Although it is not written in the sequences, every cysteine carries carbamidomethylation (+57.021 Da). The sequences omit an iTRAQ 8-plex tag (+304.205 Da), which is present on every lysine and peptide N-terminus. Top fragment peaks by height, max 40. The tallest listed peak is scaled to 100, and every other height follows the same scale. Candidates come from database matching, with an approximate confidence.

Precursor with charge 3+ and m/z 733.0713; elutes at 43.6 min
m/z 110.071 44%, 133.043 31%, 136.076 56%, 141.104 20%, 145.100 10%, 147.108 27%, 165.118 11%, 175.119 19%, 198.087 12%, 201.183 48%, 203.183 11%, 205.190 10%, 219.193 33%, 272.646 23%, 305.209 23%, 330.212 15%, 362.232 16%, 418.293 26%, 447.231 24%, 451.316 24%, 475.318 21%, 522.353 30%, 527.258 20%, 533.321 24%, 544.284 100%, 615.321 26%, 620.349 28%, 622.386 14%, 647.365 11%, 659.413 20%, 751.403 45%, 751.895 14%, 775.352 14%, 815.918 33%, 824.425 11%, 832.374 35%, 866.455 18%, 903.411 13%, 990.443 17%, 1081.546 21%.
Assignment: GLFEDTNLCAIHAK, probability 0.99
Modifications: only the fixed ones | Chemical formula: C83[13C]14H157N25[15N]2O28S | Calculated monoisotopic mass: 2196.1822 Da | Precursor mass error: +4.5 ppm | Share of listed intensity explained: 28% | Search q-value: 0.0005 | Cleavage: one end was not made by the enzyme | Stretches of unproven order: E4-D5, T6-N7, L8-I11
Annotation: H immonium = 110.071; C(cam) immonium = 133.043; y2 = 522.353; y1 = 451.316; cleaved tag = 305.209; b7 = 1081.546; b2 = 475.318; y3 = 659.413; b5 = 866.455; b1 = 362.232; y3++ = 330.212; b3 = 622.386

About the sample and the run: The specimen is from Capra hircus. Conditions of this sample: strain: Anhui white goat; material: ovary; itraq mix: prepubertal and pubertal ovaries. The protease here was trypsin. Run on Q Exactive HF.